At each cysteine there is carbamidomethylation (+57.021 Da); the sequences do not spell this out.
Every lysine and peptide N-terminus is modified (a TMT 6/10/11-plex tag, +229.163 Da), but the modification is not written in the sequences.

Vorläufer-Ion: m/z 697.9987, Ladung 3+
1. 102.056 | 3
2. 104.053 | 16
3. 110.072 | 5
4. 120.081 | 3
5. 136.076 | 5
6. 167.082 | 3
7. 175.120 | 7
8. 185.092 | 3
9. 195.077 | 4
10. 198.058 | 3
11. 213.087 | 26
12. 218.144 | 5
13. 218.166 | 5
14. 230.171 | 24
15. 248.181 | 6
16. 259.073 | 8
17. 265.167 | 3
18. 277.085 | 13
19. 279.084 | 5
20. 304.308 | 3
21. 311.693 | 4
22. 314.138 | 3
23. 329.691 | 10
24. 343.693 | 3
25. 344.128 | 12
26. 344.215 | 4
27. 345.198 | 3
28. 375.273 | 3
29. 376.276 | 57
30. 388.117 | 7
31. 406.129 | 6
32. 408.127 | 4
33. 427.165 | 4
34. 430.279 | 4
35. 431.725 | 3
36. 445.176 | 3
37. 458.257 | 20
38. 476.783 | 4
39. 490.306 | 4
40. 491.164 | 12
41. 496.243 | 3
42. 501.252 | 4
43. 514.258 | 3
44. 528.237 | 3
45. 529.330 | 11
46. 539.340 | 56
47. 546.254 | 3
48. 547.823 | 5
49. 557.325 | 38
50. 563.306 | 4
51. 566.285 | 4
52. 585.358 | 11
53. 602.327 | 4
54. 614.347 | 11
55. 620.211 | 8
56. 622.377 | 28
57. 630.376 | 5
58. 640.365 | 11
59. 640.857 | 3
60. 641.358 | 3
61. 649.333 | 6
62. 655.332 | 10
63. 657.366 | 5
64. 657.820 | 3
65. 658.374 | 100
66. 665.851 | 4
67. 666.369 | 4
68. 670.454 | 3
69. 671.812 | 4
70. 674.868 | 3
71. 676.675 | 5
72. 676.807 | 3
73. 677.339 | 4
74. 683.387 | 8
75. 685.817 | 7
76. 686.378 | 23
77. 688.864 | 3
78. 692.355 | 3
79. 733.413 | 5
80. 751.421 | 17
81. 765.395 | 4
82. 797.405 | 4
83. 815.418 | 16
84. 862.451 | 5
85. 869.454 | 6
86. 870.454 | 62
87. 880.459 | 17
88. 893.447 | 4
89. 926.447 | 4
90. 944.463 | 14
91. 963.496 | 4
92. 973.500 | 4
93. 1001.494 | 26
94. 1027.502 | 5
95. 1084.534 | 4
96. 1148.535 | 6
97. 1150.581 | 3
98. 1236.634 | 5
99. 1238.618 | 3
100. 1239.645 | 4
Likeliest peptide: NNVTPDMM(ox)EEM(ox)YK
Probability: 0.99
Modifications: oxidation on M8 and oxidation on M11; Elemental formula: C82[13C]8H144N18[15N]2O30S3; Calculated mass: 2090.9728 Da; Precursor mass error: +0.7 ppm; Backbone bonds with an ion: 11 of 12; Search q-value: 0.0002; Precursor neutral mass: 2090.974 Da; Order taken from the database: P5-D6
Fragment annotation: 102.056 immonium E | 104.053 immonium M | 136.076 immonium Y | 185.092 internal PD-28 | 213.087 internal PD | 230.171 cleaved tag | 259.073 internal M(ox)E-18 | 277.085 internal M(ox)E | 279.084 internal MM(ox) | 311.693 y3-64^2+ | 314.138 internal TPD | 343.693 y3^2+ | 344.128 internal PDM | 344.215 b1 | 376.276 y1 | 388.117 internal M(ox)EE-18 | 406.129 internal M(ox)EE | 408.127 internal MM(ox)E | 445.176 internal TPDM | 458.257 b2 | 491.164 internal PDMM(ox) | 529.330 a3 | 539.340 y2 | 546.254 y6^2+ | 557.325 b3 | 620.211 internal PDMM(ox)E | 622.377 y3-64 | 630.376 a4 | 640.365 b4-18 | 658.374 b4 | 686.378 y3 | 751.421 y4-64 | 797.405 y4-18 | 815.418 y4 | 870.454 b6 | 880.459 y5-64 | 926.447 y5-18 | 944.463 y5 | 973.500 a7 | 1001.494 b7 | 1027.502 y6-64 | 1084.534 b8-64 | 1148.535 b8

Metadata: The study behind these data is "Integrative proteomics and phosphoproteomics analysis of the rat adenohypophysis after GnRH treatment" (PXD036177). The sample material stems from Rattus norvegicus. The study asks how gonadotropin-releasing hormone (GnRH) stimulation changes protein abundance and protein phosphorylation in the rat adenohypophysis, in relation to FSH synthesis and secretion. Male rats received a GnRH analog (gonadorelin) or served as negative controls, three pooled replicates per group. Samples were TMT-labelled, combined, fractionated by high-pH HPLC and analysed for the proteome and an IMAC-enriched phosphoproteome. Conditions of this sample: material: adenohypophysis; multiplexed conditions: negative control and GnRH (gonadorelin) treated. The protein sample was treated with trypsin for digestion. Instrument: Q Exactive HF, HCD.